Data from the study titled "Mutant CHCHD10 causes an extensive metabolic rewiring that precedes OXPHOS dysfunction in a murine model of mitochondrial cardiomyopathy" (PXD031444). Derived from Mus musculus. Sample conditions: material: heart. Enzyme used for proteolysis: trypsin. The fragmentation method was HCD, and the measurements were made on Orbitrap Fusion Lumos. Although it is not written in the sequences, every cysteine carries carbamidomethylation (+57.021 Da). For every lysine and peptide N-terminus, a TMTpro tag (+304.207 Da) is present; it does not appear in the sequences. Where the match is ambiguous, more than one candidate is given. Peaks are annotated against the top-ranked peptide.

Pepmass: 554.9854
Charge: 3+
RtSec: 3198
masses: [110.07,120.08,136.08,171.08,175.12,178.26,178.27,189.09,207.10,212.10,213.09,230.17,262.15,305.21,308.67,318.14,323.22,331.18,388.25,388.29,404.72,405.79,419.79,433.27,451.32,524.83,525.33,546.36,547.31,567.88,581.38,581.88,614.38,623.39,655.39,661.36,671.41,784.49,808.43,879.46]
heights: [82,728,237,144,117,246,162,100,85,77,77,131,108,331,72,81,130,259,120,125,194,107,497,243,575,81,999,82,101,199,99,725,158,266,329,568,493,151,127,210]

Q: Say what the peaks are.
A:
451.32,y1
614.38,y2
671.41,y3
784.49,y4
433.27,b1
547.31,b2
661.36,b3
808.43,b4
879.46,b5
120.08,imm F
136.08,imm Y
305.21,whole tag

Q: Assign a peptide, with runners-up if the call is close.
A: QNNFALGYK (firm, 99%)

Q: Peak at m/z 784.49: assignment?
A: Identity of m/z 784.49: y4 - the last 4 residues (LGYK), charge 1+.

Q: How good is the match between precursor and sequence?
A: The error is -2.6 ppm relative to the theoretical m/z of 554.9868.